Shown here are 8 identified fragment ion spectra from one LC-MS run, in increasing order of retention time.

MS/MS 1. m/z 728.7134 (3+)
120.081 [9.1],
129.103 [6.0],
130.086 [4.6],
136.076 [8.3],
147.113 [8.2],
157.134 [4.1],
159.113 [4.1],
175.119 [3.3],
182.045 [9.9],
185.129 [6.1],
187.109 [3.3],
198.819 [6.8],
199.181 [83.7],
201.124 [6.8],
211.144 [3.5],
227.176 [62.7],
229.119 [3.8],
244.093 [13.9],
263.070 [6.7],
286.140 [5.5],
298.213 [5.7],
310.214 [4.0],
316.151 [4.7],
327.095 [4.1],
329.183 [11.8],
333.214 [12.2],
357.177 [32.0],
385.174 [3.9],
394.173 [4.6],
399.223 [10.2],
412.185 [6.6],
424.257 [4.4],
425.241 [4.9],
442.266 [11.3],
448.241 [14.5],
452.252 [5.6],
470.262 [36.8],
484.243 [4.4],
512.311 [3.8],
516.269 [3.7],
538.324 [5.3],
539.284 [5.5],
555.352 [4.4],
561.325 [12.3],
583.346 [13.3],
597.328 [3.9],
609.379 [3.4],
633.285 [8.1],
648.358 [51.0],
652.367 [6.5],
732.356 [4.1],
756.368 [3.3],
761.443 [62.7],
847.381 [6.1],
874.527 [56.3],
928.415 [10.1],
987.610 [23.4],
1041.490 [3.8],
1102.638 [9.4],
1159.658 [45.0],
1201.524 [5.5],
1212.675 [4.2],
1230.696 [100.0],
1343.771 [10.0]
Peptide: IPIVWLQDTTGIDVGNDAEK
Probability: 0.90
Close rivals: nothing close
Matched peaks: 129.103 (y1-H2O) | 130.086 (y1-NH3) | 147.113 (y1) | 211.144 (b2) | 329.183 (y3-H2O) | 609.379 (b5) | 633.285 (y6) | 732.356 (y7) | 847.381 (y8)
Probable co-eluting peptide: ILAGDIIISLDSVK/2 at m/z 728.94, with 227.176 (b2) | 298.213 (b3) | 333.214 (y3) | 448.241 (y4) | 470.262 (b5) | 561.325 (y5) | 583.346 (b6) | 648.358 (y6) | 761.443 (y7) | 874.527 (y8) | 987.610 (y9) | 1102.638 (y10) | 1159.658 (y11) | 1230.696 (y12)

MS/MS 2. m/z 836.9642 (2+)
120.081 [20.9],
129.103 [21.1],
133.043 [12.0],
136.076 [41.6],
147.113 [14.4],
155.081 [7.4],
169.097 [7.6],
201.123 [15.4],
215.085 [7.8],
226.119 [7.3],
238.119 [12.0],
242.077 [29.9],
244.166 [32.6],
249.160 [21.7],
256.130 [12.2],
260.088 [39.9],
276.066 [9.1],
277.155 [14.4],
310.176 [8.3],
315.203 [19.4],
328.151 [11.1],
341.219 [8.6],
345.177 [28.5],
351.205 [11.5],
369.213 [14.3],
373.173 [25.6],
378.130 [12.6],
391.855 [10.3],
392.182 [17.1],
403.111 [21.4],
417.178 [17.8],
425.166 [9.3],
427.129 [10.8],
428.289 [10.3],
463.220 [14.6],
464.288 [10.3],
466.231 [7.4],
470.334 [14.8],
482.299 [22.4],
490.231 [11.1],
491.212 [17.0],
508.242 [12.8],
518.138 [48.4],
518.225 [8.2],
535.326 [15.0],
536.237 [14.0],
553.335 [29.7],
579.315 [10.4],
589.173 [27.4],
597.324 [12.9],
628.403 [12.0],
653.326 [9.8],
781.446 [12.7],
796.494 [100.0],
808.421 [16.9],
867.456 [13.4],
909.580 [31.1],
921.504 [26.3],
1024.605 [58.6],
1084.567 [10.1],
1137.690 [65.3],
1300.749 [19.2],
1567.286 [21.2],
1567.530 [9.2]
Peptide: GSDLYLDLPASILAPK
Probability: 0.99
Close rivals: nothing close
From protein: GerMN domain-containing protein (FUT82_12800, A0A0B7H1V5)
Matched peaks: 129.103 (y1-H2O) | 136.076 (imm. Y) | 147.113 (y1) | 169.097 (PA internal) | 201.123 (SI internal) | 238.119 (PAS-H2O internal) | 242.077 (b3-H2O) | 244.166 (y2) | 249.160 (LY-CO internal) | 256.130 (PAS internal) | 260.088 (b3) | 277.155 (LY internal) | 315.203 (y3) | 345.177 (a4) | 369.213 (LPAS internal) | 373.173 (b4) | 392.182 (DLY internal) | 428.289 (y4) | 482.299 (PASIL internal) | 508.242 (a5) | 518.225 (b5-H2O) | 536.237 (b5) | 553.335 (PASILA internal) | 628.403 (y6) | 796.494 (y8) | 909.580 (y9) | 1024.605 (y10) | 1137.690 (y11) | 1300.749 (y12)

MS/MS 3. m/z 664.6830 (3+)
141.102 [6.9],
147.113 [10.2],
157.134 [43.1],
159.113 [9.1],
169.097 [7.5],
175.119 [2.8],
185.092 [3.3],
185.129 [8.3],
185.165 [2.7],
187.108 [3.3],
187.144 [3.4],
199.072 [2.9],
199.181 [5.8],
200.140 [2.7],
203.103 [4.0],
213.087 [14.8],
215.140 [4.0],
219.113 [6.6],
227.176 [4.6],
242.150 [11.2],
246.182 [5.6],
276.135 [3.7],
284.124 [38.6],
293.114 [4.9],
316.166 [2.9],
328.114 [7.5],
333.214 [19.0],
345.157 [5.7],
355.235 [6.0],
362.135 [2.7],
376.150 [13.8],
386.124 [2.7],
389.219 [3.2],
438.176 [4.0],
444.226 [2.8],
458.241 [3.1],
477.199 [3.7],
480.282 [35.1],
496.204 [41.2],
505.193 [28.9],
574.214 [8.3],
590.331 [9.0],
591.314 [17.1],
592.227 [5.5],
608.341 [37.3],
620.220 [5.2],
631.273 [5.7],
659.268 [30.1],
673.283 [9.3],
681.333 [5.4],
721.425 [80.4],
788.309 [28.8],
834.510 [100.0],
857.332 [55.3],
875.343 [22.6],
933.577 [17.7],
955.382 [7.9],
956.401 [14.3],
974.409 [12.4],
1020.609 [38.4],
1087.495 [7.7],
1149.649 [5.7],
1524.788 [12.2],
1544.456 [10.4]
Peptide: AIPADPDYESVLLQFSVK
Probability: 0.99
Close rivals: nothing close
Matched peaks: 141.102 (PA-CO internal) | 147.113 (y1) | 157.134 (a2) | 159.113 (SV-CO internal) | 169.097 (PA internal) | 185.092 (DP-CO internal) | 185.129 (b2) | 187.108 (SV internal) | 199.181 (LL-CO internal) | 213.087 (DP internal) | 227.176 (LL internal) | 242.150 (LQ internal) | 246.182 (y2) | 276.135 (QF internal) | 284.124 (PAD internal) | 293.114 (YE internal) | 328.114 (DPD internal) | 333.214 (y3) | 355.235 (LLQ internal) | 376.150 (PDY internal) | 389.219 (LQF internal) | 480.282 (y4) | 496.204 (PADPD internal) | 505.193 (PDYE internal) | 590.331 (y5-H2O) | 591.314 (y5-NH3) | 592.227 (PDYES internal) | 608.341 (y5) | 659.268 (PADPDY internal) | 721.425 (y6) | 834.510 (y7) | 933.577 (y8) | 1020.609 (y9) | 1149.649 (y10) | 1524.788 (y13)

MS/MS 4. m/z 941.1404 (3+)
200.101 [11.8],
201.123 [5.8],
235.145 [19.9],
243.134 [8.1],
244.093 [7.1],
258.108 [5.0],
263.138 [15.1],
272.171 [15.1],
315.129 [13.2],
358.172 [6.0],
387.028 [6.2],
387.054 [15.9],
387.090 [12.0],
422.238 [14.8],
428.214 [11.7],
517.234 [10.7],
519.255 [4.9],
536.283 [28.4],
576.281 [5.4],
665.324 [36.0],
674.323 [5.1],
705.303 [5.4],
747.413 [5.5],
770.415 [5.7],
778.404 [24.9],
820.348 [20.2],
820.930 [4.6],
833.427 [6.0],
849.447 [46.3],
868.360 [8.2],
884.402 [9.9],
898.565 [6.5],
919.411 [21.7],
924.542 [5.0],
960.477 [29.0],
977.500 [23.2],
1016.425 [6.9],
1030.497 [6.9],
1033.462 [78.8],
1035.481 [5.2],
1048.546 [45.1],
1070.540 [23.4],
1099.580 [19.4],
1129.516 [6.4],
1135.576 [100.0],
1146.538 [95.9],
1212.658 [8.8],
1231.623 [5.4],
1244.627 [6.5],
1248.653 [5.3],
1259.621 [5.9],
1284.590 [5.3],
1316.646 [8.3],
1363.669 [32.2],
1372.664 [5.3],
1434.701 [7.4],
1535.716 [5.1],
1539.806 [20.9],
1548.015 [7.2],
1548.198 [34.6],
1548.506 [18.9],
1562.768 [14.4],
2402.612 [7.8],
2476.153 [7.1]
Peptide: YVAQNEDVNLLGAADISAQALENFQK
Probability: 0.99
Close rivals: nothing close
Matched peaks: 200.101 (AQ internal) | 201.123 (IS internal) | 235.145 (a2) | 243.134 (LE internal) | 244.093 (NE internal) | 258.108 (AAD internal) | 263.138 (b2) | 315.129 (GAAD internal) | 358.172 (SAQA internal) | 422.238 (y3) | 428.214 (ALEN internal) | 519.255 (y4-NH3) | 536.283 (y4) | 576.281 (b5) | 665.324 (y5) | 778.404 (y6) | 820.348 (b7) | 849.447 (y7) | 919.411 (b8) | 960.477 (y8-NH3) | 977.500 (y8) | 1016.425 (b9-NH3) | 1033.462 (b9) | 1048.546 (y9) | 1129.516 (b10-NH3) | 1135.576 (y10) | 1146.538 (b10) | 1231.623 (y11-NH3) | 1244.627 (y23²⁺) | 1248.653 (y11) | 1259.621 (b11) | 1316.646 (b12) | 1363.669 (y12) | 1434.701 (y13) | 1562.768 (y15)

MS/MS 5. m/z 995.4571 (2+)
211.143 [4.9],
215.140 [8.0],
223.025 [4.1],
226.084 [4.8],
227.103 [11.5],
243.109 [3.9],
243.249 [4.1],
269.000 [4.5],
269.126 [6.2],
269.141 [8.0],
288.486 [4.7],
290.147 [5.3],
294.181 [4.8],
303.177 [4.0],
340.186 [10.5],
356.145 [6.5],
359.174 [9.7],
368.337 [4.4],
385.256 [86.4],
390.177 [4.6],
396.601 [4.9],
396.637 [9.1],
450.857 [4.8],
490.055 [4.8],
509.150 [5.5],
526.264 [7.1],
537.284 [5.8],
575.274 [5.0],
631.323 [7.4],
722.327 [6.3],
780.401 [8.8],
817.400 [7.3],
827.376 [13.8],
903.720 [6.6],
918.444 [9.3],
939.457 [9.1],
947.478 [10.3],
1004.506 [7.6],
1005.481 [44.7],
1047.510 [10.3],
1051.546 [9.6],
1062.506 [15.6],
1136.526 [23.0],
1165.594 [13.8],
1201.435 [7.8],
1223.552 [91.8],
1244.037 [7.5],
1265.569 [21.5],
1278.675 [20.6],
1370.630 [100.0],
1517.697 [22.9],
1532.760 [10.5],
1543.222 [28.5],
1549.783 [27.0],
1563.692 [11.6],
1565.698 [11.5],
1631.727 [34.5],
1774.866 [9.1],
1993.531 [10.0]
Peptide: MVQNFFSMSTWMDPLR
Probability: 0.99
Close rivals: nothing close
From protein: BCCT family transporter (FUT82_13855, A0A0B7GQH4)
Matched peaks: 211.143 (PL internal) | 243.109 (QN internal) | 359.174 (b3) | 385.256 (y3) | 390.177 (QNF internal) | 631.323 (y5) | 817.400 (y6) | 918.444 (y7) | 1005.481 (y8) | 1136.526 (y9) | 1223.552 (y10) | 1370.630 (y11) | 1517.697 (y12) | 1631.727 (y13)

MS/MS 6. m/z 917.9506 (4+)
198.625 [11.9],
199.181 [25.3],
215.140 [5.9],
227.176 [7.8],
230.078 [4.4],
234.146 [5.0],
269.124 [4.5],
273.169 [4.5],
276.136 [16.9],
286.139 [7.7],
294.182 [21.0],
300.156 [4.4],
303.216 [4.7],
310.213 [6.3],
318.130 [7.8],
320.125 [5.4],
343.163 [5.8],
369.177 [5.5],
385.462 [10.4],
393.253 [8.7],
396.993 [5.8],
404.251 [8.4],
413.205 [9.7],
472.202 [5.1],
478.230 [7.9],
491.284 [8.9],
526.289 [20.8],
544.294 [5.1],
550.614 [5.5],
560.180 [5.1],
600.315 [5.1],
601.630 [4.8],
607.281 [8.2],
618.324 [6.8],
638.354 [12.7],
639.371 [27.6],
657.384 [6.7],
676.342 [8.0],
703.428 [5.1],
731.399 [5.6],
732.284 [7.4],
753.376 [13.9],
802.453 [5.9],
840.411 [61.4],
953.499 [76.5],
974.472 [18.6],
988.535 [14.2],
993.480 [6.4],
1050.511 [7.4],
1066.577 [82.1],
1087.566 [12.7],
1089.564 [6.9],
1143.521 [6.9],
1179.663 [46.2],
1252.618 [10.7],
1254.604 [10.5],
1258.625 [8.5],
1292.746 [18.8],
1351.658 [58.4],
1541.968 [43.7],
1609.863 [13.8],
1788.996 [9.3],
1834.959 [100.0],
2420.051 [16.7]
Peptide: GAFQTLLGDFVSTEDGTGIVHTAPGFGEEDNLVFK
Probability: 0.90
Close rivals: nothing close
From protein: Isoleucine--tRNA ligase (ileS, A0AAE6ITW3)
Matched peaks: 276.136 (b3) | 294.182 (y2) | 393.253 (y3) | 600.315 (b6-H2O) | 618.324 (b6) | 676.342 (y12²⁺) | 731.399 (b7) | 753.376 (y14-H2O²⁺) | 993.480 (y8) | 1050.511 (b10) | 1254.604 (y11) | 1351.658 (y12)

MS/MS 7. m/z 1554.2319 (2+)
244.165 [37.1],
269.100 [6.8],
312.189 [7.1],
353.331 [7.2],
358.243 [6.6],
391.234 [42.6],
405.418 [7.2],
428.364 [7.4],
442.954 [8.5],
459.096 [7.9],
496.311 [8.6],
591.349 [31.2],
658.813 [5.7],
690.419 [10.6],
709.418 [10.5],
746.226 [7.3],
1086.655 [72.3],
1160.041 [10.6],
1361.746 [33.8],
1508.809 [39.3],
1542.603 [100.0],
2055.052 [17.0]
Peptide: DNGDDTYSLASSEMIFGSMPLSVVSIFPK
Probability: 0.90
Close rivals: nothing close
From protein: Uncharacterized protein (TPHV1_360002, A0A0B7GUX9)
Matched peaks: 244.165 (y2) | 391.234 (y3) | 496.311 (PLSVV internal) | 591.349 (y5) | 690.419 (y6) | 1086.655 (y10) | 1361.746 (y13) | 1508.809 (y14)

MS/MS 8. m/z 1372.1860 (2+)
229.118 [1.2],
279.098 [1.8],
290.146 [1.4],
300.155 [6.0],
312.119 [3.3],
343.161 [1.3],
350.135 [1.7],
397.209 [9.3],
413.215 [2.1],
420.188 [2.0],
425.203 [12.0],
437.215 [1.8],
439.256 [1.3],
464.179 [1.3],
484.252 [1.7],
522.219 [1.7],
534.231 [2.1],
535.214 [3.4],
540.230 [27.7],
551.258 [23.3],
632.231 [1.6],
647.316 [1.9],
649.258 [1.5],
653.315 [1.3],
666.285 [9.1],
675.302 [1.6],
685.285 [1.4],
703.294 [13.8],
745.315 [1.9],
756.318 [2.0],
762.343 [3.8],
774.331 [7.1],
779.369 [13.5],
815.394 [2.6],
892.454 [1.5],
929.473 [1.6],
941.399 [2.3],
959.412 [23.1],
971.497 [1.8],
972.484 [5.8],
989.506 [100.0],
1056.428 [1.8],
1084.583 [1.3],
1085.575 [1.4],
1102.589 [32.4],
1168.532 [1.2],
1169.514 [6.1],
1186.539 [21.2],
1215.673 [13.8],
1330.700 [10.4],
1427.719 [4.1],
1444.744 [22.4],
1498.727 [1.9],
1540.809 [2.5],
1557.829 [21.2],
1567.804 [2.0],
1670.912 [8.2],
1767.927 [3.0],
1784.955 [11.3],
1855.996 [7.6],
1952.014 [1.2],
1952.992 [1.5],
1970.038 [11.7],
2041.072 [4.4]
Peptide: [Gln->pyro-Glu]-QEAIDYANANLLNDILPILDNFDR
Probability: 0.99
Close rivals: nothing close
From protein: Protein GrpE (grpE, A0A0B7GTD2)
Matched peaks: 229.118 (ID internal) | 279.098 (DY internal) | 290.146 (y2) | 300.155 (AID internal) | 312.119 (b3) | 343.161 (LND internal) | 350.135 (DYA internal) | 397.209 (a4) | 413.215 (NANL internal) | 420.188 (y3-NH3) | 425.203 (b4) | 437.215 (y3) | 439.256 (DILP internal) | 464.179 (DYAN internal) | 522.219 (b5-H2O) | 534.231 (y4-NH3) | 540.230 (b5) | 551.258 (y4) | 649.258 (y5-NH3) | 666.285 (y5) | 675.302 (a6) | 685.285 (b6-H2O) | 703.294 (b6) | 756.318 (b7-H2O) | 762.343 (y6-NH3) | 774.331 (b7) | 779.369 (y6) | 892.454 (y7) | 941.399 (b9-H2O) | 959.412 (b9) | 971.497 (y8-H2O) | 972.484 (y8-NH3) | 989.506 (y8) | 1056.428 (b10-NH3) | 1084.583 (y9-H2O) | 1102.589 (y9) | 1168.532 (b11-H2O) | 1169.514 (b11-NH3) | 1186.539 (b11) | 1215.673 (y10) | 1330.700 (y11) | 1427.719 (y12-NH3) | 1444.744 (y12) | 1540.809 (y13-NH3) | 1557.829 (y13) | 1670.912 (y14) | 1767.927 (y15-NH3) | 1784.955 (y15) | 1855.996 (y16) | 1952.014 (y17-H2O) | 1970.038 (y17) | 2041.072 (y18)

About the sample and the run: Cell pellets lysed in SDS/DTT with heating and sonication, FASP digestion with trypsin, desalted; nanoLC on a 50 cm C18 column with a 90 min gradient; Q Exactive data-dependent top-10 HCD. Sample details: organism: Treponema phagedenis; material: cell pellet. enzyme=trypsin. Instrument for these spectra: Q Exactive.